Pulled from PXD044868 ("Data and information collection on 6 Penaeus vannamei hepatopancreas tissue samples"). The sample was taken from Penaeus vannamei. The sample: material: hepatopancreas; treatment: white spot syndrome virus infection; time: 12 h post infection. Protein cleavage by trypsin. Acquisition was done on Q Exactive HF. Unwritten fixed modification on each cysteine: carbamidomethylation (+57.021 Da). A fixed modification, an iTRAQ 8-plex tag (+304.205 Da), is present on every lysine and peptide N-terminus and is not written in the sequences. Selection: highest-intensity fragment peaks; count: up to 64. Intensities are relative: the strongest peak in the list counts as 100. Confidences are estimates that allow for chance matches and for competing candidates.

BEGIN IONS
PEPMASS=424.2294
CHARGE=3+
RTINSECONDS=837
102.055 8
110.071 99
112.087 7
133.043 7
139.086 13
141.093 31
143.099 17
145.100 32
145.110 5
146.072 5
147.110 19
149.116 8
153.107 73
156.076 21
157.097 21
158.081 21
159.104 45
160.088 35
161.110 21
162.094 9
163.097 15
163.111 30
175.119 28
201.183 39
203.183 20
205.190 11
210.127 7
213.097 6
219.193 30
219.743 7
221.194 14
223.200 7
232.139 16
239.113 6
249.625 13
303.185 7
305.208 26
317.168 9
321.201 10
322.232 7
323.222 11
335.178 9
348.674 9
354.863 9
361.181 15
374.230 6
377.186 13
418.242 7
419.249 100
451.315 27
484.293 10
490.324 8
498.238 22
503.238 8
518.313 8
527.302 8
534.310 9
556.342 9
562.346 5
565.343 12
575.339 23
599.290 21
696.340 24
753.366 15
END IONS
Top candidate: NVGPTHEGR, firm, 99%
Modified residues: only the fixed ones
Formula: C46[13C]7H87N18[15N]O17
Calculated mass: 1269.6733 Da
Precursor error: -5.4 ppm
Share of listed intensity explained: 35%
Cleavages seen: 8 of 8
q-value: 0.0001
Protein: Putative alpha-L-fucosidase (C7M84_020018, A0A3R7LT31)
Residues: 321-329
Cleavage: one end was not made by the enzyme
Fragment ions: 102.055 (E immonium), 110.071 (H immonium), 112.087 (R-NH3 immonium), 175.119 (y1), 232.139 (y2), 249.625 (y4++), 348.674 (y6++), 361.181 (y3), 377.186 (y7++), 419.249 (b1), 490.324 (a2), 498.238 (y4), 575.339 (b3), 599.290 (y5), 696.340 (y6), 753.366 (y7)